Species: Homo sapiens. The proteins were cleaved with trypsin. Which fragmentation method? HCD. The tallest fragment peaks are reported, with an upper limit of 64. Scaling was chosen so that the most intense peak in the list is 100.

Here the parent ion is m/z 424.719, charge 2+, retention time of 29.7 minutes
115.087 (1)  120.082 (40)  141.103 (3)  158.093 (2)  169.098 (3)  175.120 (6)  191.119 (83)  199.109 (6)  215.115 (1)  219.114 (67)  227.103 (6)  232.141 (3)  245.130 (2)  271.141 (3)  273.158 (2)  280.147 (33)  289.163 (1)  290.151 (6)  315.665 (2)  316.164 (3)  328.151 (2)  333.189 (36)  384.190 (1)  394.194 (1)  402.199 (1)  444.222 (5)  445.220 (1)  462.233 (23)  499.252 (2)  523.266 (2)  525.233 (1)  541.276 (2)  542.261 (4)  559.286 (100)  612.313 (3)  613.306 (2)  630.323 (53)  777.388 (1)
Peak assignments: y1 +R at 175.120; y2 +G at 232.141; y3 +T at 333.189; y4 +E at 462.233; y5 +P at 559.286; y5^2 at 280.147; y6 +A at 630.323; y6^2 at 315.665; y7 +F at 777.388; b2 +AF at 219.114; b3 +A at 290.151; y1-NH3 at 158.093; y2-NH3 at 215.115; y3-NH3 at 316.164; y4-H2O at 444.222; y5-H2O at 541.276; y5-NH3 at 542.261; y5-H2O^2 at 271.141; y6-H2O at 612.313; a2 at 191.119; internal-AP-CO at 141.103; internal-AP at 169.098; internal-PE-CO at 199.109; internal-PE at 227.103; internal-PET at 328.151; Imm-F at 120.082
Call: AFAPETGR
Confidence: 0.99
Monoisotopic mass: 847.4188 Da
Bonds covered: 7 of 7
Precursor neutral mass: 847.423 Da
Residues whose order the peaks leave open: none